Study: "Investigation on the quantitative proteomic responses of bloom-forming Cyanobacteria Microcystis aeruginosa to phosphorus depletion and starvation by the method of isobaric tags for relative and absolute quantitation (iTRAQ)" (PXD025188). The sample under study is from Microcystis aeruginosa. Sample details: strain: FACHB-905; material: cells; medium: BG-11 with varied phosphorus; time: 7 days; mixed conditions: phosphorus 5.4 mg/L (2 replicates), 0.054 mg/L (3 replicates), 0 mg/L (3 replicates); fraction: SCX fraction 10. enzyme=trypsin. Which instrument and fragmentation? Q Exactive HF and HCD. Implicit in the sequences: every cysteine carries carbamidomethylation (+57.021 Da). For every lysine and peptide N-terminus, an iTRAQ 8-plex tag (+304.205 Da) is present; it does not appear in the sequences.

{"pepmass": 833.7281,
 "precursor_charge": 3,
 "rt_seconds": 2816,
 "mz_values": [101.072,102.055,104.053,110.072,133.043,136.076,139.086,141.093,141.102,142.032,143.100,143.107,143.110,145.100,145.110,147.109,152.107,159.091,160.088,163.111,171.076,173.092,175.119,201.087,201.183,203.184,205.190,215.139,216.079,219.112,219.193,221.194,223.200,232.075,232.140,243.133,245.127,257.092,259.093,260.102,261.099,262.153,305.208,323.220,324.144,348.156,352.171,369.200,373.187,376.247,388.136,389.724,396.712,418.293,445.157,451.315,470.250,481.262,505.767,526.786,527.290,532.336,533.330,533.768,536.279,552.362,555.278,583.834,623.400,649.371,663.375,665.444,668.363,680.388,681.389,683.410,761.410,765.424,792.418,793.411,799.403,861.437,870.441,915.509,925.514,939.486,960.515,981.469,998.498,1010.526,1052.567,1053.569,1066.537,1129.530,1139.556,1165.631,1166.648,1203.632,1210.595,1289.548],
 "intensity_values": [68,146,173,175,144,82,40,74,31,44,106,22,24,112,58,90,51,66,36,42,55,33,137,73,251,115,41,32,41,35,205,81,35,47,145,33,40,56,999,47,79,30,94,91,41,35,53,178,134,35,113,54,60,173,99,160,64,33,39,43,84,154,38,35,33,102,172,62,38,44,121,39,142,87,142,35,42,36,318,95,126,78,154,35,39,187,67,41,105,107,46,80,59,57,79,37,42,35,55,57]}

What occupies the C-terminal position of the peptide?
R = arginine.

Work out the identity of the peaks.
* 175.119 = y1
* 232.140 = y2
* 369.200 = y3
* 555.278 = y4
* 668.363 = y5
* 799.403 = y6
* 870.441 = y7
* 998.498 = y8
* 1129.530 = y9
* 1289.548 = y10
* 418.293 = b1
* 532.336 = b2
* 663.375 = b3
* 792.418 = b4
* 939.486 = b5
* 1010.526 = b6
* 1139.556 = b7
* 1210.595 = b8
* 352.171 = y3-NH3
* 981.469 = y8-NH3
* 348.156 = internal EFA
* 101.072 = immonium Q
* 102.055 = immonium E
* 104.053 = immonium M
* 110.072 = immonium H
* 133.043 = immonium C(cam)
* 159.091 = immonium W

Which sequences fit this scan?
1. INMEFAEACMQAMLWHGR - 99%

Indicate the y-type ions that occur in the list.
y1, y2, y3, y4, y5, y6, y7, y8, y9 and y10.

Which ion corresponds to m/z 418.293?
m/z 418.293, ion b1, the first residue (I), charge 1+.